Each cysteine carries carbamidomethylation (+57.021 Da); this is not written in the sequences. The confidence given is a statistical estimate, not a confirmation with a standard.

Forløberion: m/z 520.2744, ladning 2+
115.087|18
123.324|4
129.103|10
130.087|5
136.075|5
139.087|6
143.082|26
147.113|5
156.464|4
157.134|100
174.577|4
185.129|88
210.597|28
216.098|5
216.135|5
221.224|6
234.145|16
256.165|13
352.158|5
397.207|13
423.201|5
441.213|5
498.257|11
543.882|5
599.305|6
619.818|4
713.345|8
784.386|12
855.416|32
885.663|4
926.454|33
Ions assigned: 157.13 [a2], 185.13 [b2], 926.45 [y9], 855.42 [y8], 143.08 [internal AA], 115.09 [internal AA-CO], 234.15 [y2], 256.17 [b3], 397.21 [y3], 784.39 [y7], 498.26 [y4], 129.10 [y1-H2O], 713.35 [y6], 599.31 [y5], 147.11 [y1], 136.08 [imm(Y)], 130.09 [y1-NH3], 216.14 [y2-H2O], 216.10 [internal NT]
Proposed peptides:
1) IAAANTTYSK | 0.99
Elemental formula: C45H74N12O16 | Calculated monoisotopic mass: 1038.5346 Da | Precursor error: -0.3 ppm | Neutral mass: 1038.534 Da | Residues whose order the peaks leave open: none

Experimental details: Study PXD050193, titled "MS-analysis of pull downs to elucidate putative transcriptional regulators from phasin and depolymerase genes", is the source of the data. The sample analysed here came from Cupriavidus necator H16. Promoter pull-down assays with crude protein extracts of a Ralstonia eutropha (Cupriavidus necator) H16-derived PHA copolymer-producing strain were used to find putative transcriptional regulators of the phasin gene phaP1 and the depolymerase genes phaZ3 and phaZ5. Extracts came from the growth phase (24 h, basal PHA) and the PHA-accumulation phase (72 h) on canola oil. Sample details: strain: Re2058/pCB113 (derived from H16); material: promoter pull-down eluate from crude protein extract; medium: mineral salts medium with canola oil and urea; treatment: promoter DNA pull-down. Enzyme: trypsin. The instrument used was Q Exactive HF. Where isotope peaks gave a fragment's charge, it was converted to its singly charged m/z.